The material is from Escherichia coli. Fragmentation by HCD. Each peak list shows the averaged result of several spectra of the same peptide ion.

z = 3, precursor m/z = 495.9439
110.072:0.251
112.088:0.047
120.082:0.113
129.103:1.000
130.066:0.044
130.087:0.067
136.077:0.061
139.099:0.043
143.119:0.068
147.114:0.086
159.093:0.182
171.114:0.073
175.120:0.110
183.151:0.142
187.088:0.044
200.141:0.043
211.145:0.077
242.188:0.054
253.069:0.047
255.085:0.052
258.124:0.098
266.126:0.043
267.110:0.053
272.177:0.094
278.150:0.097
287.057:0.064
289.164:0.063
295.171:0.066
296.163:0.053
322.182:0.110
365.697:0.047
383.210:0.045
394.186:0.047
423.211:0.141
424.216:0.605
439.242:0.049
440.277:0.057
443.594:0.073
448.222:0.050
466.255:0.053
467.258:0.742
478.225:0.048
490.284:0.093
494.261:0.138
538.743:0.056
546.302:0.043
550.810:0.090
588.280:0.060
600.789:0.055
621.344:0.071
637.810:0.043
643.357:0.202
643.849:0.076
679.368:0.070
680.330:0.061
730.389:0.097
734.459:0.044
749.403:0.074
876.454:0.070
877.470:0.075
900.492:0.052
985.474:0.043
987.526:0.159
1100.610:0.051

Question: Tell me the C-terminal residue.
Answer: Arginine (R).

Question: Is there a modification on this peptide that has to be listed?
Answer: No, none.

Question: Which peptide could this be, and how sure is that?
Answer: KAWLSGLSPKENR [very strong, 99%]

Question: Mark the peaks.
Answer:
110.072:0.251 [unassigned]
112.088:0.047 [immonium R-NH3]
120.082:0.113 [unassigned]
129.103:1.000 [unassigned]
130.066:0.044 [unassigned]
130.087:0.067 [unassigned]
136.077:0.061 [unassigned]
139.099:0.043 [unassigned]
143.119:0.068 [unassigned]
147.114:0.086 [unassigned]
159.093:0.182 [immonium W]
171.114:0.073 [unassigned]
175.120:0.110 [y1]
183.151:0.142 [unassigned]
187.088:0.044 [unassigned]
200.141:0.043 [b2]
211.145:0.077 [unassigned]
242.188:0.054 [unassigned]
253.069:0.047 [unassigned]
255.085:0.052 [unassigned]
258.124:0.098 [unassigned]
266.126:0.043 [unassigned]
267.110:0.053 [unassigned]
272.177:0.094 [unassigned]
278.150:0.097 [unassigned]
287.057:0.064 [unassigned]
289.164:0.063 [y2]
295.171:0.066 [unassigned]
296.163:0.053 [unassigned]
322.182:0.110 [b6++]
365.697:0.047 [y6++]
383.210:0.045 [unassigned]
394.186:0.047 [unassigned]
423.211:0.141 [unassigned]
424.216:0.605 [unassigned]
439.242:0.049 [unassigned]
440.277:0.057 [unassigned]
443.594:0.073 [unassigned]
448.222:0.050 [unassigned]
466.255:0.053 [unassigned]
467.258:0.742 [unassigned]
478.225:0.048 [unassigned]
490.284:0.093 [unassigned]
494.261:0.138 [y9++]
538.743:0.056 [unassigned]
546.302:0.043 [y4]
550.810:0.090 [y10++]
588.280:0.060 [unassigned]
600.789:0.055 [unassigned]
621.344:0.071 [unassigned]
637.810:0.043 [unassigned]
643.357:0.202 [b6]
643.849:0.076 [y11++]
679.368:0.070 [y12++]
680.330:0.061 [unassigned]
730.389:0.097 [y6]
734.459:0.044 [unassigned]
749.403:0.074 [unassigned]
876.454:0.070 [unassigned]
877.470:0.075 [unassigned]
900.492:0.052 [y8]
985.474:0.043 [unassigned]
987.526:0.159 [y9]
1100.610:0.051 [y10]

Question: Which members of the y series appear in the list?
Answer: y1, y2, y4, y6, y8, y9, y10, y11 and y12.